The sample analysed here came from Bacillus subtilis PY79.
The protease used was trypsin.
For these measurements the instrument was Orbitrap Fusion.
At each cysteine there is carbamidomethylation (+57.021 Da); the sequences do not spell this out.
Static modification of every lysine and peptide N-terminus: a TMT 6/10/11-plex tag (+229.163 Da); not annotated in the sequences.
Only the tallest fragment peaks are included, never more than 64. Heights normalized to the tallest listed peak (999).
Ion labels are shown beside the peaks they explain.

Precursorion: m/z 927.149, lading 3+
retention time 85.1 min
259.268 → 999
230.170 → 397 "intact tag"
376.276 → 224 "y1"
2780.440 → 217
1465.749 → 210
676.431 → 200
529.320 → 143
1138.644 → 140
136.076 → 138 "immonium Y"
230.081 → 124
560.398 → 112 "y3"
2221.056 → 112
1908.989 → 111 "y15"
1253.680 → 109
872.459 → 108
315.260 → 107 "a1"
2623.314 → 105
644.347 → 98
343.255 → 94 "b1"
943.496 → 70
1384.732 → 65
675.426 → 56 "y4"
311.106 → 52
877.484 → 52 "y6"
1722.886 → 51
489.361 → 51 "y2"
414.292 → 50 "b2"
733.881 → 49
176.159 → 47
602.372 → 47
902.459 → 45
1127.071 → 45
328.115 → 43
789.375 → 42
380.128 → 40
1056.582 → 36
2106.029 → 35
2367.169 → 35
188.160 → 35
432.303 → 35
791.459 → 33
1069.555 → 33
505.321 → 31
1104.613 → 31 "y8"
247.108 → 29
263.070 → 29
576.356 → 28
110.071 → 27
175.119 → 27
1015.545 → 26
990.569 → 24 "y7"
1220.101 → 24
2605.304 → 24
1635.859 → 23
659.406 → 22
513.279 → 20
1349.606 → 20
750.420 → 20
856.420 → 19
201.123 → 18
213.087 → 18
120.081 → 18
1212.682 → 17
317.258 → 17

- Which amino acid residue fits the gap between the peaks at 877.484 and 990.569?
  The two peaks differ by 113.085; this matches leucine or isoleucine (L/I), residue mass 113.084.

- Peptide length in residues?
  Number of residues: 21.

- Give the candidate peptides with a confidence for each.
  IANDIDAIRGDYENLSDDALK (prob. 0.85)

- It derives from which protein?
  Protein translocase subunit SecA (secA, P28366), residues 22 to 42.

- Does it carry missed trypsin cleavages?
  n = 1; after R9.